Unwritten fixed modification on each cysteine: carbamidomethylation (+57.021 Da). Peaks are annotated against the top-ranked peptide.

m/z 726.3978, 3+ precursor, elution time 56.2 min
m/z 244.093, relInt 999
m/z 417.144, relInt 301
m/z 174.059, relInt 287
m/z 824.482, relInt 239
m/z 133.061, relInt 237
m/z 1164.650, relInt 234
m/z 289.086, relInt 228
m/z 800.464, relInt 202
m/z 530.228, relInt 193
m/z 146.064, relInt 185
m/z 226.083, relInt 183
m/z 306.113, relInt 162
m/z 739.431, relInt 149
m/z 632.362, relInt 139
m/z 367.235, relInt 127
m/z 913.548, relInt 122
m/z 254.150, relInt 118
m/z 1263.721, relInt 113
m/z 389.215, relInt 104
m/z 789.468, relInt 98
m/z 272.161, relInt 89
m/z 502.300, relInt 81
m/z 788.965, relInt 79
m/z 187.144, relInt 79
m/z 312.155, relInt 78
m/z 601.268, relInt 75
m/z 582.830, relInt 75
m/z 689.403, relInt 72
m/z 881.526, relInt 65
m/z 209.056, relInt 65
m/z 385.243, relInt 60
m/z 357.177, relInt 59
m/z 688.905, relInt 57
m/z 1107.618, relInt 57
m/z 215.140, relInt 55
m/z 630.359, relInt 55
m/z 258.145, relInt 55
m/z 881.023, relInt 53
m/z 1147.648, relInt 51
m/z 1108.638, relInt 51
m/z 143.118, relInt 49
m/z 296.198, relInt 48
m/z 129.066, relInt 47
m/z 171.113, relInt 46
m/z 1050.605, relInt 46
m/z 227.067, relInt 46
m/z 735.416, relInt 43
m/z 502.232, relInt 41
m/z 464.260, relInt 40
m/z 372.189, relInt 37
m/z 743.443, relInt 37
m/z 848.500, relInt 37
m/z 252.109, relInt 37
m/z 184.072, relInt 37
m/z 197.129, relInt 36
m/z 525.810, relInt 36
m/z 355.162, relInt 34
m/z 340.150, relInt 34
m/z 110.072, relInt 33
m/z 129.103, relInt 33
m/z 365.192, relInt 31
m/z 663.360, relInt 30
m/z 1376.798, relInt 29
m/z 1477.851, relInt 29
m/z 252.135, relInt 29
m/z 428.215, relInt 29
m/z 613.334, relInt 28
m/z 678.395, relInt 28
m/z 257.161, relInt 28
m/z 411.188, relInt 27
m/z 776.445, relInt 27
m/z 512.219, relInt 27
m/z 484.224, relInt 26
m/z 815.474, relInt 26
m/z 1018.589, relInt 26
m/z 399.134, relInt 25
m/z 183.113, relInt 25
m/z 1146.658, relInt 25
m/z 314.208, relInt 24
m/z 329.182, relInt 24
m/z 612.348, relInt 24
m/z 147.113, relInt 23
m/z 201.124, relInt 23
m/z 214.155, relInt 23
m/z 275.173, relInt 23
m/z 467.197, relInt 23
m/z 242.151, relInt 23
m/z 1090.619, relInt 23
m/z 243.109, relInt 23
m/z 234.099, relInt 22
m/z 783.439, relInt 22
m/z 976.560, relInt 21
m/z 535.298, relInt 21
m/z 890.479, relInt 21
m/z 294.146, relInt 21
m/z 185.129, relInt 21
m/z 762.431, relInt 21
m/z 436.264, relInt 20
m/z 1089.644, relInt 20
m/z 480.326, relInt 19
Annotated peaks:
147.113  y1
275.173  y2
389.215  y3
502.300  y4
630.359  y5
743.443  y6
800.464  y7
913.548  y8
1050.605  y9
525.810  y9(2+)
1164.650  y11
582.830  y11(2+)
1263.721  y12
632.362  y12(2+)
1376.798  y13
688.905  y13(2+)
1477.851  y14
739.431  y14(2+)
788.965  y15(2+)
824.482  y16(2+)
881.023  y17(2+)
174.059  b1
289.086  b2
417.144  b3
530.228  b4
601.268  b5
129.103  y1-H2O
257.161  y2-H2O
258.145  y2-NH3
372.189  y3-NH3
613.334  y5-NH3
783.439  y7-NH3
815.474  y16-H2O(2+)
399.134  b3-H2O
512.219  b4-H2O
146.064  a1
502.232  a4
143.118  AV-CO internal
171.113  AV internal
183.113  VT-H2O internal
185.129  IA internal
187.144  TI-CO internal
197.129  TI-H2O internal
201.124  VT internal
214.155  QI-CO internal
215.140  TI internal
242.151  QI internal
243.109  NQ internal
244.093  DQ internal
252.109  GGH internal
254.150  AVT-H2O internal
272.161  AVT internal
296.198  VTI-H2O internal
314.208  VTI internal
357.177  DQI internal
365.192  GGHL internal
385.243  IAVT internal
428.215  DQIA internal
110.072  imm. H
689.403  y13(2+)+i
789.468  y15(2+)+i
881.526  y17(2+)+i
First choice: [+42.0106]-MDQIAVTIVGGHLGLQLNQK
Match probability: 0.99
Monoisotopic mass: 2176.1674 Da
Precursor mass error: +1.9 ppm
Source protein: N-acetylaspartylglutamate synthase A (RIMKLA, Q8IXN7)

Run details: The sample under study is from Homo sapiens. For these spectra the fragmentation method was HCD.